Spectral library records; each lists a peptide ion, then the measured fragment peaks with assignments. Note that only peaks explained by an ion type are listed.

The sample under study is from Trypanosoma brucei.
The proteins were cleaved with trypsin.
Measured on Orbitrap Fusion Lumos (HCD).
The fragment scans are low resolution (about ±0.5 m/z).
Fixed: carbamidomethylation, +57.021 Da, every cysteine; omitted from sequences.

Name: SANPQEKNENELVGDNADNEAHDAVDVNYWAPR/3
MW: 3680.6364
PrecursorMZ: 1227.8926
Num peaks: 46
272.16 28 y2
343.24 27 y3
498.18 12 b5
529.29 17 y4
610.30 11 b6-NH3
627.30 14 b6
692.39 17 y5
722.15 36 y12²⁺
757.41 12 y13²⁺
806.46 26 y6
869.60 15 b8
878.91 20 y15²⁺
905.51 44 y7
906.48 17 y7 13C
971.91 13 y17²⁺
998.43 13 b9
1020.54 50 y8
1021.48 32 y8 13C
1029.28 49 y18²⁺
1086.75 17 y19²⁺
1115.29 79 y20²⁺
1119.65 27 y9
1137.44 100 y30³⁺
1164.83 40 y21²⁺
1175.63 42 y31³⁺
1189.36 14 b22²⁺
1190.66 44 y10
1191.66 33 y10 13C
1221.27 39 y22²⁺
1246.80 21 b23²⁺
1305.71 53 y11
1306.72 32 y11 13C
1331.95 17 b25²⁺
1342.98 17 y24²⁺
1389.32 28 b26²⁺
1442.75 32 y12
1443.77 28 y12 13C
1453.75 19 b13
1454.82 15 b13 13C
1464.51 39 y26²⁺
1513.76 21 y13
1514.76 13 y13 13C
1528.51 27 y27²⁺
1593.04 23 y28²⁺
1625.84 12 b15
1705.93 26 b31²⁺
ID confidence: 99%

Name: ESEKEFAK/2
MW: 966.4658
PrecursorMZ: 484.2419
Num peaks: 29
102.22 30 a1
120.21 13 Imm-F
129.22 100 y1-H2O
147.20 59 y1
189.18 17 a2
199.18 15 b2-H2O
217.16 7 b2
218.20 28 y2
328.20 4 b3-H2O
348.24 5 y3-NH3
365.25 25 y3
366.23 4 y3 13C
419.99 35 y7²⁺
456.29 11 b4-H2O
474.29 5 b4
475.48 85 parent-H2O²⁺
494.31 26 y4
495.30 7 y4 13C
585.31 31 b5-H2O
603.31 7 b5
622.43 26 y5
623.39 9 y5 13C
732.33 15 b6-H2O
750.43 4 b6
751.45 16 y6
752.45 6 y6 13C
803.42 7 b7-H2O
838.49 11 y7
839.50 5 y7 13C
ID confidence: 99%